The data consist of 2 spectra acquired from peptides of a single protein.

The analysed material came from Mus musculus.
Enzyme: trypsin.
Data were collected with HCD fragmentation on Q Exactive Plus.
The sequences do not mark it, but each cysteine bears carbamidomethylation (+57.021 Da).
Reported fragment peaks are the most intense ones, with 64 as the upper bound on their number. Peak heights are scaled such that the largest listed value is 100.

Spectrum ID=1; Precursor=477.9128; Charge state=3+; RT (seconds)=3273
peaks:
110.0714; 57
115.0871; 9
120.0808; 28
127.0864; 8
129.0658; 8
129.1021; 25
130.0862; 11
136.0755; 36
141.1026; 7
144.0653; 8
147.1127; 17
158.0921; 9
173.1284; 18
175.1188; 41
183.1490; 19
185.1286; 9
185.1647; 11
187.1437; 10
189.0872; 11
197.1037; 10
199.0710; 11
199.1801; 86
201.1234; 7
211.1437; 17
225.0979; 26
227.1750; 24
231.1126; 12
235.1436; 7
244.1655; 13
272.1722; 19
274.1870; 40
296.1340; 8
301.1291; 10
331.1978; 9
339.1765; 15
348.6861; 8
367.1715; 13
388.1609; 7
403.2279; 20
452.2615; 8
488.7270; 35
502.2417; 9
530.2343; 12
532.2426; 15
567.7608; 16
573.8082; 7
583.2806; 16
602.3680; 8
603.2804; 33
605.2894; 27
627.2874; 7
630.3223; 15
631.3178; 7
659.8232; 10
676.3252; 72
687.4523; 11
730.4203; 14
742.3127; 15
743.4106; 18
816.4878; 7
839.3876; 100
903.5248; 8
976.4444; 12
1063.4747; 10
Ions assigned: 175.1188 is y1 +R, 274.1870 is y2 +V, 403.2279 is y3 +E, 605.2894 is y5 +SD, 676.3252 is y6 +A, 839.3876 is y7 +Y, 976.4444 is y8 +H, 488.7270 is y8^2, 1063.4747 is y9 +S, 532.2426 is y9^2, 567.7608 is y10^2 +A, 603.2804 is y11^2 +A, 659.8232 is y12^2 +L, 227.1750 is b2 +LL, 158.0921 is y1-NH3, 199.1801 is a2, 185.1286 is internal-LA, 197.1037 is internal-SH-CO, 225.0979 is internal-SH, 296.1340 is internal-ASH, 301.1291 is internal-HY, 367.1715 is internal-AASH, 388.1609 is internal-SHY, 110.0714 is Imm-H, 136.0755 is Imm-Y
Best candidate: LLAASHYASDEVR
Certainty: 99%

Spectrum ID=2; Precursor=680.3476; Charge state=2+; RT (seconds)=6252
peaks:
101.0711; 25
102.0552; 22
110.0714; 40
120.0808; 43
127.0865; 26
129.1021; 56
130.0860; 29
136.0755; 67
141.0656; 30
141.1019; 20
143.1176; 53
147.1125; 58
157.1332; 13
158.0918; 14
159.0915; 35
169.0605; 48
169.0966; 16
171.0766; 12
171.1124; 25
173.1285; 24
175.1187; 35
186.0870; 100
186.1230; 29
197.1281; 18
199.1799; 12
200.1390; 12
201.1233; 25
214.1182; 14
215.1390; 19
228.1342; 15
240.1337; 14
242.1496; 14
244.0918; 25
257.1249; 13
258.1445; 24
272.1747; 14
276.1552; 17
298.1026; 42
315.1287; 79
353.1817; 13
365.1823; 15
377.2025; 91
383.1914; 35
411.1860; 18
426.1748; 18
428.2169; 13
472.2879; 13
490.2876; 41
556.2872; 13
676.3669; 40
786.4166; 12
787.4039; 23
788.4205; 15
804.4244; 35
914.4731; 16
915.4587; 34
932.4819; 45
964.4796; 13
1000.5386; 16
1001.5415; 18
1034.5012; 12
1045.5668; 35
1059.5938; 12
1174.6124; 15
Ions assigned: 147.1125 is y1 +K, 276.1552 is y2 +E, 377.2025 is y3 +T, 490.2876 is y4 +I, 676.3669 is y5 +W, 804.4244 is y6 +Q, 932.4819 is y7 +Q, 1045.5668 is y8 +L, 1174.6124 is y9 +E, 186.0870 is b2 +AN, 315.1287 is b3 +E, 428.2169 is b4 +L, 129.1021 is y1-H2O, 130.0860 is y1-NH3, 258.1445 is y2-H2O, 786.4166 is y6-H2O, 787.4039 is y6-NH3, 914.4731 is y7-H2O, 915.4587 is y7-NH3, 169.0605 is b2-NH3, 298.1026 is b3-NH3, 411.1860 is b4-NH3, 158.0918 is a2, 197.1281 is internal-IT-H2O, 215.1390 is internal-IT, 242.1496 is internal-LQ, 244.0918 is internal-NE, 257.1249 is internal-QQ, 556.2872 is internal-LQQW, 101.0711 is Imm-Q, 102.0552 is Imm-E, 159.0915 is Imm-W
Best candidate: ANELQQWITEK
Certainty: 99%

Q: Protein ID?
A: Spectrin alpha chain, non-erythrocytic 1 (Sptan1, P16546).